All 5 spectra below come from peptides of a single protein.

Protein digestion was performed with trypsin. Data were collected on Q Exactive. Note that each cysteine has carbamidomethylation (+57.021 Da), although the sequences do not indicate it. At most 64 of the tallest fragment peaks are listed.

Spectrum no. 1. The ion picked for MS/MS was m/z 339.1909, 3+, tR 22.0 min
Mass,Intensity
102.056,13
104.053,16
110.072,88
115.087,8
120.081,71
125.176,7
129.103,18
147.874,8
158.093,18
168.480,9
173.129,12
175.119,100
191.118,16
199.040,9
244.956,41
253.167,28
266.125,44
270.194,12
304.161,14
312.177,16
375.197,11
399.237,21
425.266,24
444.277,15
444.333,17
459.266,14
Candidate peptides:
1. LRELEAER | secure
Matched peaks: 102.056: immonium E; 158.093: y1-NH3; 175.119: y1; 191.118: b3-H2O²⁺; 253.167: b2-NH3; 270.194: b2; 304.161: y2; 312.177: b5-H2O²⁺; 375.197: y3; 399.237: b3

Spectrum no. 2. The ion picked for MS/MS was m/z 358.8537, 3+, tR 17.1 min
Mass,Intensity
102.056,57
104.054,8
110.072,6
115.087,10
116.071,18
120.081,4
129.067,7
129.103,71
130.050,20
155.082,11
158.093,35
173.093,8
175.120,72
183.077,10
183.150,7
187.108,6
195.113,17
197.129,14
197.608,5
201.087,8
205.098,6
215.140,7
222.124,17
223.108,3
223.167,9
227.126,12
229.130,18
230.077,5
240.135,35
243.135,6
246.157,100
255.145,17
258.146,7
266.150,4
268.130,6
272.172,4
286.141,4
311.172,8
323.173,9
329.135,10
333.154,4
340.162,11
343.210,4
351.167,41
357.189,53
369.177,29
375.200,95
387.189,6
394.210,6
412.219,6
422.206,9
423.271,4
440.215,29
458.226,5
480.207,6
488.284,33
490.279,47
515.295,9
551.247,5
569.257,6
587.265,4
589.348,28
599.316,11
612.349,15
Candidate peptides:
1. EKEAELEAR | secure
Matched peaks: 102.056: a1; 158.093: y1-NH3; 173.093: internal EA-CO; 175.120: y1; 183.077: internal EA-H2O; 201.087: internal EA; 215.140: internal EL-CO; 229.130: y2-NH3; 240.135: b2-H2O; 243.135: internal EL; 246.157: y2; 258.146: b2; 357.189: y3-H2O; 369.177: b3-H2O; 375.200: y3; 387.189: b3; 440.215: b4-H2O; 458.226: b4; 488.284: y4; 569.257: b5-H2O; 587.265: b5; 599.316: y5-H2O

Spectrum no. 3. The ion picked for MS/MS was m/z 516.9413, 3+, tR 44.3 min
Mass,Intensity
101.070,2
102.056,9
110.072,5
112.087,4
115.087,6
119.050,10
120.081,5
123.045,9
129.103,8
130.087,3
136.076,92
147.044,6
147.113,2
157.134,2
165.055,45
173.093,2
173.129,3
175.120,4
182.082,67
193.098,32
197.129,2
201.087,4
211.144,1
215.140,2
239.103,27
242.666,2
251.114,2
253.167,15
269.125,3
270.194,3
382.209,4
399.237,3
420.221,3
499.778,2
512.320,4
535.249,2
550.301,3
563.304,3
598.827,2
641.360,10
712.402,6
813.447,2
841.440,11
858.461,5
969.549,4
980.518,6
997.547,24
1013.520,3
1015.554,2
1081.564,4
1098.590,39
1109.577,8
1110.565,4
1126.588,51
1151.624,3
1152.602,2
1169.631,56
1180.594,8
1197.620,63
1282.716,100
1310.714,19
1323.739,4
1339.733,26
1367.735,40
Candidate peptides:
1. LRELEAEREALGY | secure
Matched peaks: 102.056: immonium E; 112.087: immonium R-NH3; 136.076: immonium Y; 173.093: internal EA-CO; 182.082: y1; 201.087: internal EA; 239.103: y2; 253.167: b2-NH3; 270.194: b2; 382.209: b3-NH3; 399.237: b3; 512.320: b4; 641.360: b5; 712.402: b6; 813.447: a7; 841.440: b7; 969.549: a8; 980.518: b8-NH3; 997.547: b8; 1098.590: a9; 1126.588: b9; 1169.631: a10; 1180.594: b10-NH3; 1197.620: b10; 1282.716: a11; 1310.714: b11; 1339.733: a12; 1367.735: b12

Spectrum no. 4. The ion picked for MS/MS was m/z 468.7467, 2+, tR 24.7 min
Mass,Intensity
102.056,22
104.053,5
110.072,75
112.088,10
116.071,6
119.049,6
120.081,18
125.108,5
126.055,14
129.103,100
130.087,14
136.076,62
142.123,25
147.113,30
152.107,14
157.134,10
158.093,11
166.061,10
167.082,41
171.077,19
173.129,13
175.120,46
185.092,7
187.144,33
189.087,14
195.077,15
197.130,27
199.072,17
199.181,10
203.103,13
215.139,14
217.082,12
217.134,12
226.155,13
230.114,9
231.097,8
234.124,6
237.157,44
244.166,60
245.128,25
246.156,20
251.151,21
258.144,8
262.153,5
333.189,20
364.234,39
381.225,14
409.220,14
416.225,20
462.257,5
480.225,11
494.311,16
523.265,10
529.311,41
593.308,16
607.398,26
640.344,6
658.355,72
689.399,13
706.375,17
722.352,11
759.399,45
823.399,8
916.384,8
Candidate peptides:
1. LTELM[Oxidation]ASR | secure
Matched peaks: 102.056: immonium E; 104.053: immonium M; 112.088: immonium R-NH3; 158.093: y1-NH3; 175.120: y1; 187.144: a2; 197.130: b2-H2O; 215.139: b2; 245.128: y2-NH3; 262.153: y2; 333.189: y3; 416.225: y4-CH4SO; 480.225: y4; 529.311: y5-CH4SO; 593.308: y5; 658.355: y6-CH4SO; 722.352: y6; 759.399: y7-CH4SO; 823.399: y7

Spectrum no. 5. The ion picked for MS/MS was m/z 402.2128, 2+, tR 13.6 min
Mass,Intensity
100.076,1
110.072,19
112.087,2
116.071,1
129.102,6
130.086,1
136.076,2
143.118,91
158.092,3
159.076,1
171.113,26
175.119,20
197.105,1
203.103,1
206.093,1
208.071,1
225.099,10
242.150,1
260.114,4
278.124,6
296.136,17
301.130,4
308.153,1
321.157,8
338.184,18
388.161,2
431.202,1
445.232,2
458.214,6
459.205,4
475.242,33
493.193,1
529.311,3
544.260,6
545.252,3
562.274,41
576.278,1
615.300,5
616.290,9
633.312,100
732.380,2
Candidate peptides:
1. AVASHYR | secure
Matched peaks: 110.072: immonium H; 112.087: immonium R-NH3; 136.076: immonium Y; 143.118: a2; 158.092: y1-NH3; 159.076: internal AS; 171.113: b2; 175.119: y1; 197.105: internal SH-CO; 225.099: internal SH; 242.150: b3; 278.124: internal ASH-H2O; 296.136: internal ASH; 301.130: internal HY; 308.153: y5-H2O²⁺; 321.157: y2-NH3; 338.184: y2; 388.161: internal SHY; 458.214: y3-NH3; 475.242: y3; 544.260: y4-H2O; 545.252: y4-NH3; 562.274: y4; 615.300: y5-H2O; 616.290: y5-NH3; 633.312: y5; 732.380: y6

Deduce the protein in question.
Anaerobic ribonucleoside-triphosphate reductase (HMPREF9195_01533, A0AA87NR67, Treponema medium).

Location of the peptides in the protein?
LTELMASR (73-80), AVASHYR (639-645), EKEAELEAR (677-685), LRELEAER (686-693), LRELEAEREALGY (686-698).

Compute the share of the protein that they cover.
Together they cover 37 out of 698 residues (5%).